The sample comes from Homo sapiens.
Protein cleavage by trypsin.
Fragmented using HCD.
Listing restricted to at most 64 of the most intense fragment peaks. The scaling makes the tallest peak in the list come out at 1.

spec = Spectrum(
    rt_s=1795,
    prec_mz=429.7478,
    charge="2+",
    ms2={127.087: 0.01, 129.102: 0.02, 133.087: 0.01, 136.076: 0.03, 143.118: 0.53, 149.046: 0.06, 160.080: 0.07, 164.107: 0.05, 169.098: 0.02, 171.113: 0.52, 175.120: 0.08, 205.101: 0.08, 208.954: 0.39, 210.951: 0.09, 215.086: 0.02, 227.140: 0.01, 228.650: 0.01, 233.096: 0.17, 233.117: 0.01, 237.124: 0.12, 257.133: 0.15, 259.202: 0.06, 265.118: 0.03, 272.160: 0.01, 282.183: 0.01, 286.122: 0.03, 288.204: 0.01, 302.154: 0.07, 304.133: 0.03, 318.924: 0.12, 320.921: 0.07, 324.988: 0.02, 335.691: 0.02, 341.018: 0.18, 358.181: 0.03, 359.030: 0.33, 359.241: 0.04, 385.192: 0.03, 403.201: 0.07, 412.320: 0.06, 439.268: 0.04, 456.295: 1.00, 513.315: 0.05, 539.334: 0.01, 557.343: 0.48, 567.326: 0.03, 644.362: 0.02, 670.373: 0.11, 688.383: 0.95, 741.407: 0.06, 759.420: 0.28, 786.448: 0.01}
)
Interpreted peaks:
  143.118 a2
  169.098 internal PA
  171.113 b2
  175.120 y1
  205.101 internal MT-28
  215.086 internal MT-18
  228.650 y4^2+
  233.096 internal MT
  282.183 internal PAL
  286.122 internal AMT-18
  288.204 y2
  302.154 b3
  304.133 internal AMT
  335.691 y6-18^2+
  359.241 y3
  385.192 b4-18
  403.201 b4
  439.268 y4-17
  456.295 y4
  539.334 y5-18
  557.343 y5
  670.373 y6-18
  688.383 y6
  741.407 y7-18
  759.420 y7
Top hit: VAMTPALR (0.99)
Modified residues: none
Molecular formula: C37H67N11O10S
Bond coverage: 7 of 7
Taxon: Homo sapiens